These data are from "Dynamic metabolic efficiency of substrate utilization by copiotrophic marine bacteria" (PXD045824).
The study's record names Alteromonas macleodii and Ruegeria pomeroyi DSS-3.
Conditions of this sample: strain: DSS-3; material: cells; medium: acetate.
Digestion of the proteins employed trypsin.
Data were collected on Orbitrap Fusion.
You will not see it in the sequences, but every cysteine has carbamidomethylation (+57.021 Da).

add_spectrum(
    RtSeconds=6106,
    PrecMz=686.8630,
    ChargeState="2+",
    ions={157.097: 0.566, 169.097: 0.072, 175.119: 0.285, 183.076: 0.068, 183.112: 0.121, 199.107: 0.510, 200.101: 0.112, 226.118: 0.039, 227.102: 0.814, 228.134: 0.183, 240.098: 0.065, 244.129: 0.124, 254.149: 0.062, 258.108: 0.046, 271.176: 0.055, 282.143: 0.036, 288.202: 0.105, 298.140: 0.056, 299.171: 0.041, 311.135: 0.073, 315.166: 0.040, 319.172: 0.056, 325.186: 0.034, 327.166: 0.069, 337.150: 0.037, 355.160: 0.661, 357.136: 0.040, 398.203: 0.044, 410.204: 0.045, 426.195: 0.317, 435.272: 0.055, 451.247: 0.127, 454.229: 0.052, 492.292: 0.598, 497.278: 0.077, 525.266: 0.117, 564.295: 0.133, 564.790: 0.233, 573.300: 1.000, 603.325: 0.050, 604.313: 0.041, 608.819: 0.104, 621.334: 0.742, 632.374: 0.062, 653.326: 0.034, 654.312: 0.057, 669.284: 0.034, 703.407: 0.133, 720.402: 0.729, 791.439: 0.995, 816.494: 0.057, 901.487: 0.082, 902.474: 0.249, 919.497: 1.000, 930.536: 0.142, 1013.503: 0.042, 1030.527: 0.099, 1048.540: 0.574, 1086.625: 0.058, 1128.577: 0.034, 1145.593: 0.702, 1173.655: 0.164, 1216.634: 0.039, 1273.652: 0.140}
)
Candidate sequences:
* VGAPEQAVEGFLR	99%
Mods: none
Formula: C61H97N17O19
Monoisotopic mass: 1371.7147 Da
Matched intensity: 88%
Bonds covered: 12 of 12
Protein's organism: Ruegeria pomeroyi
Measured neutral mass: 1371.711 Da
Identified fragments: y1 at 175.119, y2 at 288.202, y3 at 435.272, y4 at 492.292, y5 at 621.334, y6 at 720.402, y7 at 791.439, y8 at 919.497, y9 at 1048.540, y10 at 1145.593, y10^2+ at 573.300, y11 at 1216.634, y11^2+ at 608.819, y12 at 1273.652, b2 at 157.097, b3 at 228.134, b4 at 325.186, b5 at 454.229, b7 at 653.326, y2-NH3 at 271.176, y5-H2O at 603.325, y5-NH3 at 604.313, y8-H2O at 901.487, y8-NH3 at 902.474, y8-H2O^2+ at 451.247, y9-H2O at 1030.527, y10-NH3 at 1128.577, y10-H2O^2+ at 564.295, y10-NH3^2+ at 564.790, internal AP at 169.097, internal PE-CO at 199.107, internal GAP at 226.118, internal PE at 227.102, internal EQ-H2O at 240.098, internal EQ at 258.108, internal APE at 298.140, internal QAV at 299.171, internal PEQ-H2O at 337.150, internal PEQ at 355.160, internal APEQ at 426.195, internal PEQAV at 525.266, internal PEQAVE at 654.312
Another precursor seems to contribute: AQSGVNLASLIGSR [z=2] - b2 at 200.101, y3 at 319.172, y6 at 632.374, y7 at 703.407, y8 at 816.494, y9 at 930.536, y11 at 1086.625, y12 at 1173.655